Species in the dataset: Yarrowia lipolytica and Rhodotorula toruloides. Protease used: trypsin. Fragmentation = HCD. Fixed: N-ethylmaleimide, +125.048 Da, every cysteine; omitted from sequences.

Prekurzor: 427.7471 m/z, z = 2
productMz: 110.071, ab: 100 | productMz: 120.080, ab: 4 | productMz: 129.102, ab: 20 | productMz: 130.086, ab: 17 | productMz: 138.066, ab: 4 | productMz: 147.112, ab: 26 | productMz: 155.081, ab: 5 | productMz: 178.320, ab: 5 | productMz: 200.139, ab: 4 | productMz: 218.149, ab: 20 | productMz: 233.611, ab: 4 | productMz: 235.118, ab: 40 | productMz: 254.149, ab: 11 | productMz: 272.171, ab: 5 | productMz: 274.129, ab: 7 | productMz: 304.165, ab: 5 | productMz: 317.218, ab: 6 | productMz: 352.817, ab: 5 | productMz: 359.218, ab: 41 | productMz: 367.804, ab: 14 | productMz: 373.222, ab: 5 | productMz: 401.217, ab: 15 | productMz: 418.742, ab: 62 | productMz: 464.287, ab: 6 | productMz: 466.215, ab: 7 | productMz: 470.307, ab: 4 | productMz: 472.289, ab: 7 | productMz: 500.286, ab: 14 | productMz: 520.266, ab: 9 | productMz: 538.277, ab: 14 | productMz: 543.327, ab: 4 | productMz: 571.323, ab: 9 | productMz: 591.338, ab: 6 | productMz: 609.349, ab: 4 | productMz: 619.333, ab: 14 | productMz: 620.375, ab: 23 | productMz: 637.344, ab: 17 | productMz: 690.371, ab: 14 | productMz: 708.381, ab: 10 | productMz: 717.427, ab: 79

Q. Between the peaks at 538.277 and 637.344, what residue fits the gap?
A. A difference of 99.067 is observed; it matches valine (V), residue mass 99.068.

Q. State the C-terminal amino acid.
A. K, that is, lysine.

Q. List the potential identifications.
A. {"HPGVFVAK": "99%"}

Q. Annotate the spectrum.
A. 110.071 imm H; 120.080 imm F; 129.102 y1-H2O; 130.086 y1-NH3; 147.112 y1; 155.081 int(PG); 200.139 y2-H2O; 218.149 y2; 235.118 b2; 254.149 int(PGV); 274.129 b3-H2O; 304.165 int(GVF); 317.218 y3; 359.218 y7(2+); 401.217 int(PGVF); 418.742 p-H2O(2+); 464.287 y4; 500.286 int(PGVFV); 520.266 b5-H2O; 538.277 b5; 571.323 int(PGVFVA); 609.349 a6; 619.333 b6-H2O; 620.375 y6; 637.344 b6; 690.371 b7-H2O; 708.381 b7; 717.427 y7

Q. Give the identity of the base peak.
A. For m/z 110.071, the assignment is imm H: the immonium ion of histidine.

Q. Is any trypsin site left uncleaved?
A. No.

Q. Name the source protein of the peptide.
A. rRNA 2'-O-methyltransferase fibrillarin (Rt10032_c24g6686, A0A511KQN1, Rhodotorula toruloides), residues 108 to 115; the same sequence is also encoded elsewhere (other genes: 3).